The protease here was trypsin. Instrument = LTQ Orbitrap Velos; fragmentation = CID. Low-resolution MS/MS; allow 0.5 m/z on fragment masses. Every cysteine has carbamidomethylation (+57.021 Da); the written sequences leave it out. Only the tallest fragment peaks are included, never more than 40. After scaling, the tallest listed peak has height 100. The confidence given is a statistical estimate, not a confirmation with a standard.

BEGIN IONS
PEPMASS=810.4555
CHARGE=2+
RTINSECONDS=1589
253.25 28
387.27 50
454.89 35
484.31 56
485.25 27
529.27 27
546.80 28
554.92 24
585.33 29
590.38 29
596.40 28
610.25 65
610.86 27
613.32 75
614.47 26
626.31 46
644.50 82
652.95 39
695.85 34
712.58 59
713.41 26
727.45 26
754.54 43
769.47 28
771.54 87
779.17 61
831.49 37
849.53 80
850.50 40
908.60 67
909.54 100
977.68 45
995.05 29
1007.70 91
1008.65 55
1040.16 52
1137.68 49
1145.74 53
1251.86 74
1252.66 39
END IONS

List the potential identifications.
{"VIRDEVHQNQILR": "very high, 99%"}

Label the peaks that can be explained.
454.89: y(7) 2+ | 484.31: b(4) | 529.27: y(4) | 585.33: a(5) | 596.40: b(5)-NH3 | 613.32: b(5) | 614.47: b(5) iso1 | 626.31: y(10) 2+ | 712.58: b(6) | 713.41: b(6) iso1 | 771.54: y(6) | 831.49: b(7)-H2O | 849.53: b(7) | 850.50: b(7) iso1 | 908.60: y(7) | 977.68: b(8) | 1007.70: y(8) | 1008.65: y(8) iso1 | 1251.86: y(10) | 1252.66: y(10) iso1

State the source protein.
Cilia and flagella associated protein 144 (CFAP144, A0A4X1W7M4), residues 9 to 21 (not unique: other genes encoding it, 2).

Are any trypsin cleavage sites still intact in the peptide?
1 in total, after R3.

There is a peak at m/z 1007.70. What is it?
m/z 1007.70 corresponds to y(8), i.e. the last 8 residues (VHQNQILR), charge 1+.

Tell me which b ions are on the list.
b4, b5, b6, b7 and b8.